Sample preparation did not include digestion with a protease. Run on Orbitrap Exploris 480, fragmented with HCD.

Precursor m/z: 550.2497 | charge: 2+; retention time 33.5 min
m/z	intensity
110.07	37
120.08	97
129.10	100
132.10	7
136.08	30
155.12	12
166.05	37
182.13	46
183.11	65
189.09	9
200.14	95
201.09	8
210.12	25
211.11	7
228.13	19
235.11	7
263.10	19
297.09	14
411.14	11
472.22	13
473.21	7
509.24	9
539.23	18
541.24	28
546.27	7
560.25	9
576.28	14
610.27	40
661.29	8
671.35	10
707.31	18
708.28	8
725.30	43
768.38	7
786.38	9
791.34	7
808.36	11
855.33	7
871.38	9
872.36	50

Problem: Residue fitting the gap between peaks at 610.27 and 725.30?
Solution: With a residue mass of 115.03, aspartate (D) matches the gap of 115.03.

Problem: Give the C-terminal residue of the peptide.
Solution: It is methionine (M).

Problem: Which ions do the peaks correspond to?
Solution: F immonium 120.08 | a2 200.14 | y7 872.36 | y6 725.30 | y5 610.27 | y1 166.05 | parent-H2O^2 541.24 | b2-H2O 210.12 | int(FD) 263.10 | b2 228.13 | y4 539.23 | y2 297.09 | b4-H2O 472.22 | y3 411.14 | y7-CH4SO 808.36 | b6-H2O 671.35 | b7-NH3 786.38 | y6-NH3 708.28 | y5-CH4SO 546.27 | int(FD-CO) 235.11 | b4-NH3 473.21 | b2-NH3 211.11

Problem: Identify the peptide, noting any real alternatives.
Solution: QVFDAKNMM(+15.99)
P(correct): 0.95

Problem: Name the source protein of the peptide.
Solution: Tubulin beta chain (TUBB, P07437, Homo sapiens), residues 292 to 300.

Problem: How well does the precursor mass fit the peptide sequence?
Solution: The expected m/z is 550.2492, making the error +0.9 ppm.